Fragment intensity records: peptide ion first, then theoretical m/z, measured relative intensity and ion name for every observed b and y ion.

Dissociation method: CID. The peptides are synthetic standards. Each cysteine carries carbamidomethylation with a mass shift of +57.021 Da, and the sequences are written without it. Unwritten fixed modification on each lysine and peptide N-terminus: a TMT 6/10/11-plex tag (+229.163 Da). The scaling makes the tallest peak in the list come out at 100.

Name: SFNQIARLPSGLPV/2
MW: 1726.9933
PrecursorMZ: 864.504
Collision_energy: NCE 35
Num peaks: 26
317.202 3 b1
464.271 4 b2
523.801 11 b7^2+
569.329 4 y6
578.314 6 b3
580.343 6 b8^2+
628.869 3 b9^2+
672.385 7 b10^2+
682.413 3 y7
700.896 45 b11^2+
706.372 15 b4
757.438 100 b12^2+
805.964 18 b13^2+
819.456 13 b5
838.515 8 y8
890.493 8 b6
909.552 16 y9
1022.636 10 y10
1046.594 11 b7
1150.694 5 y11
1159.678 15 b8
1264.737 8 y12
1343.763 1 b10
1400.785 5 b11
1411.806 6 y13
1513.869 26 b12

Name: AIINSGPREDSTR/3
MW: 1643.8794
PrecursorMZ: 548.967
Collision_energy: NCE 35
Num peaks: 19
175.119 4 y1
301.207 3 b1
363.199 30 y3
414.291 9 b2
430.715 2 y7^2+
459.225 2 y8^2+
478.226 5 y4
502.741 3 y9^2+
519.817 3 b8^2+
527.375 10 b3
584.338 5 b9^2+
607.268 5 y5
616.305 3 y11^2+
641.851 100 b10^2+
672.847 8 y12^2+
685.367 10 b11^2+
728.450 6 b5
735.891 21 b12^2+
785.472 3 b6

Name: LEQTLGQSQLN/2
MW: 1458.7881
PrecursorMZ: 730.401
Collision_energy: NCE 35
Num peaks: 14
246.145 13 y2
461.235 26 y4
472.297 9 b2
600.355 26 b3
646.315 65 y6
701.403 26 b4
759.400 13 y7
814.487 100 b5
860.447 13 y8
871.509 9 b6
988.506 4 y9
999.567 65 b7
1086.599 13 b8
1214.658 30 b9

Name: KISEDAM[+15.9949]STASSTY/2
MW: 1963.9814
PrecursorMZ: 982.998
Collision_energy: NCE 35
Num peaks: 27
457.193 1 y4
528.230 2 y5
587.428 17 b1
625.347 15 b7^2+
629.278 5 y6
668.863 19 b8^2+
700.512 14 b2
716.310 5 y7
719.387 35 b9^2+
754.905 79 b10^2+
787.544 8 b3
798.421 77 b11^2+
841.937 38 b12^2+
863.345 3 y8
892.461 41 b13^2+
916.587 20 b4
934.382 20 y9
1031.614 100 b5
1102.651 16 b6
1249.686 24 b7
1265.484 2 y12
1336.718 7 b8
1378.568 2 y13
1437.766 6 b9
1508.803 9 b10
1595.835 5 b11
1682.867 1 b12